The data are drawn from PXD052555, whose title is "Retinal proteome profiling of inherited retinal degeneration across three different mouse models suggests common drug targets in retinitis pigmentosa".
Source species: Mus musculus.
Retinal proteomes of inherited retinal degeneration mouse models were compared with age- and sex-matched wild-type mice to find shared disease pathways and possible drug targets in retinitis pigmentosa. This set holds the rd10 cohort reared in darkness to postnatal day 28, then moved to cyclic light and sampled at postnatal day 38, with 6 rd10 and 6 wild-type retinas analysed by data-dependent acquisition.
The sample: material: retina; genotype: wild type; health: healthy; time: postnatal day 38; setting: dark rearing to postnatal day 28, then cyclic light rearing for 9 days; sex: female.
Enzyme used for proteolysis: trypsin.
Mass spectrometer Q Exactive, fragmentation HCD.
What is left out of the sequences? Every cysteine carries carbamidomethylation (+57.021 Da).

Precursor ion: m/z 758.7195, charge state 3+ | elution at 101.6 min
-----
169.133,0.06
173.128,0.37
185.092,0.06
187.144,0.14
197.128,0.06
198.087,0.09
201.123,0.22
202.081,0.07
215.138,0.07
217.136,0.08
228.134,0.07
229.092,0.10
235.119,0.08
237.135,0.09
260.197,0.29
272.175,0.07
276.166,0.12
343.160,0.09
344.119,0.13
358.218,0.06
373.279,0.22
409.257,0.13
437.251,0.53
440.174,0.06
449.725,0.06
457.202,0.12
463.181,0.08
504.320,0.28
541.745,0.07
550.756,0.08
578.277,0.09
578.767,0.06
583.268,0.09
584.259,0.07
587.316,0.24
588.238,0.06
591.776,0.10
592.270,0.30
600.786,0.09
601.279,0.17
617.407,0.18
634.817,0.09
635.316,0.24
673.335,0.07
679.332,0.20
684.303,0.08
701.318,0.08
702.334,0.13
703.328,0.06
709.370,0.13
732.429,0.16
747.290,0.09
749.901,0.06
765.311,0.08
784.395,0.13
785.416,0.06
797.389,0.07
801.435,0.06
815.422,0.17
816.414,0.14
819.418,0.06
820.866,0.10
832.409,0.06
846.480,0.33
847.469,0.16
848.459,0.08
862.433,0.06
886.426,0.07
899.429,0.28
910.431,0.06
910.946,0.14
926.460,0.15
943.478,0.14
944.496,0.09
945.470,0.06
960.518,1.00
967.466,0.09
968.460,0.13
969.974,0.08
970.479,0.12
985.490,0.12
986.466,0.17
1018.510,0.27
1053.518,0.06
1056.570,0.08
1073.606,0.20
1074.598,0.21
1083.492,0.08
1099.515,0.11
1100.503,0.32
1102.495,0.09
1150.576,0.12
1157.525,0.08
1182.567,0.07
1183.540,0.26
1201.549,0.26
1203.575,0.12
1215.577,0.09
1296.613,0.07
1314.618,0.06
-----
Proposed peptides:
* LLDPDRMMQTILHFPQYR	35%
* anything else	65%
Precursor neutral mass: 2273.137 Da
Labelled peaks: b9 = 1100.503 | b10-H2O++ = 592.270 | b10 = 1201.549 | b10-H2O = 1183.540 | b10++ = 601.279 | y7-NH3 = 943.478 | b9++ = 550.756 | b9-NH3 = 1083.492 | b11-H2O = 1296.613 | b9-H2O++ = 541.745 | b11 = 1314.618